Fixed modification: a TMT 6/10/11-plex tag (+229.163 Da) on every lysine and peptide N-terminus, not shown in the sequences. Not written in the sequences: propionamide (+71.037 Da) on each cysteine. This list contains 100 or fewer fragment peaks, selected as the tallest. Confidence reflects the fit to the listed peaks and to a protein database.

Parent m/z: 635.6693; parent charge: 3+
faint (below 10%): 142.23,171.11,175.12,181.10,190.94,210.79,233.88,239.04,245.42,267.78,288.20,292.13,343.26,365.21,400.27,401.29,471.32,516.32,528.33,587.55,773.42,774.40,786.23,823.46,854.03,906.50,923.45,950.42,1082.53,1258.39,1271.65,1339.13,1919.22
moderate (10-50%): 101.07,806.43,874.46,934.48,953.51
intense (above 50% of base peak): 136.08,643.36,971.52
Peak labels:
imm Q 101.07
imm Y 136.08
y1 175.12
y2 288.20
internal YQ 292.13
b1 343.26
y3 401.29
b3 471.32
y4 516.32
b4 528.33
b5 643.36
y6 773.42
b6 806.43
y7 874.46
b7 934.48
y8-H2O 953.51
y8 971.52
Suggested sequence: IGAGDYQPTEQDILR, 0.99
PTMs: only the fixed ones
Molecular formula: C80[13C]4H134N21[15N]O28
Intensity explained: 85%
Protein match: Guanine nucleotide-binding protein G(o) subunit alpha (Gnao1, P18872)
Location: 163-177
Taxon: Mus musculus
Neutral mass: 1903.986 Da

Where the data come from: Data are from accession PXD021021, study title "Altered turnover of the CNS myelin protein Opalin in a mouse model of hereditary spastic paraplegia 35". Taxon: Mus musculus. Sample conditions: material: brain myelin; mixed conditions: wild type and FA2H knockout at 6, 13 and 17 months. Proteins were cut into peptides with trypsin. Instrument for these spectra: LTQ Orbitrap Velos. Fragments with a clear isotope pattern were recalculated as singly charged ions.